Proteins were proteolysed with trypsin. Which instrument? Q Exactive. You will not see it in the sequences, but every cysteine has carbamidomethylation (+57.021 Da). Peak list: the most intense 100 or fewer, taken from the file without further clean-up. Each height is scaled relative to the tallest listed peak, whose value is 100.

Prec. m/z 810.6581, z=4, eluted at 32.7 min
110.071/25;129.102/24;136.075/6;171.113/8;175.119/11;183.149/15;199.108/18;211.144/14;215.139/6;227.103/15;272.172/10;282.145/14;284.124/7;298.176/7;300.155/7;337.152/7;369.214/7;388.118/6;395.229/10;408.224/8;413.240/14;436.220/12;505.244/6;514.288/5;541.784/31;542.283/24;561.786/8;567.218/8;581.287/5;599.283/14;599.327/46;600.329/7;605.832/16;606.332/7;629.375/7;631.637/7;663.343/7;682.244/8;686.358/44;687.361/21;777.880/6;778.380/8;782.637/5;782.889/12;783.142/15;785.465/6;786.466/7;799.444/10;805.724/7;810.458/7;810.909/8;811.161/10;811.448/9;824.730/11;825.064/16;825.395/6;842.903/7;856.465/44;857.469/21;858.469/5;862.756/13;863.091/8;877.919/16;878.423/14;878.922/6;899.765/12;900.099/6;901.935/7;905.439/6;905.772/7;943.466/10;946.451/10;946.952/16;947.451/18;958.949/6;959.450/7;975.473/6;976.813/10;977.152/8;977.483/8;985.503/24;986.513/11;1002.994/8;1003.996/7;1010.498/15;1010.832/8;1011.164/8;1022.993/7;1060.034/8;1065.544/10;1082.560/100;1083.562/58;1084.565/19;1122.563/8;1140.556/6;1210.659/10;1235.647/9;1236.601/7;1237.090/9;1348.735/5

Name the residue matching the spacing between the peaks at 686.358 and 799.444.
Subtraction gives 113.086, which matches the residue mass of leucine or isoleucine (L/I) (113.084).

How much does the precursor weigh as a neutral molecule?
3238.603 Da, which is the difference m/z − 1.00728 multiplied by 4.

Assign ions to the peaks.
110.071 (H immonium) | 171.113 (int LG) | 175.119 (y_1) | 183.149 (a_2) | 199.108 (int PT) | 211.144 (b_2) | 215.139 (int TL) | 227.103 (int PE) | 282.145 (int PTT-H2O) | 284.124 (int PEG) | 298.176 (int LSP) | 300.155 (int PTT) | 395.229 (b_4-H2O) | 413.240 (b_4) | 541.784 (y_10++) | 542.283 (int PTTLE) | 561.786 (b_10++) | 599.327 (y_5) | 600.329 (y_5 M+1) | 605.832 (y_11++) | 606.332 (y_11++ M+1) | 663.343 (y_12++) | 686.358 (y_6) | 687.361 (y_6 M+1) | 777.880 (y_14++) | 778.380 (y_14++ M+1) | 799.444 (y_7) | 805.724 (y_21+++) | 824.730 (y_22+++) | 825.064 (y_22+++ M+1) | 825.395 (y_22+++ M+2) | 856.465 (y_8) | 857.469 (y_8 M+1) | 858.469 (y_8 M+2) | 877.919 (y_16++) | 878.423 (y_16++ M+1) | 878.922 (y_16++ M+2) | 905.439 (y_24+++) | 905.772 (y_24+++ M+1) | 946.451 (y_17++) | 946.952 (y_17++ M+1) | 947.451 (y_17++ M+2) | 976.813 (y_26+++) | 977.152 (y_26+++ M+1) | 977.483 (y_26+++ M+2) | 985.503 (y_9) | 986.513 (y_9 M+1) | 1002.994 (y_18++) | 1010.498 (y_27+++) | 1010.832 (y_27+++ M+1) | 1011.164 (y_27+++ M+2) | 1065.544 (y_10-NH3) | 1082.560 (y_10) | 1083.562 (y_10 M+1) | 1084.565 (y_10 M+2) | 1122.563 (b_10) | 1210.659 (y_11) | 1235.647 (b_11) | 1236.601 (y_22++) | 1348.735 (b_12)

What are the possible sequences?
{"LPTTLELGHCIIHAENDDKPEGLSPNVNR": "99%"}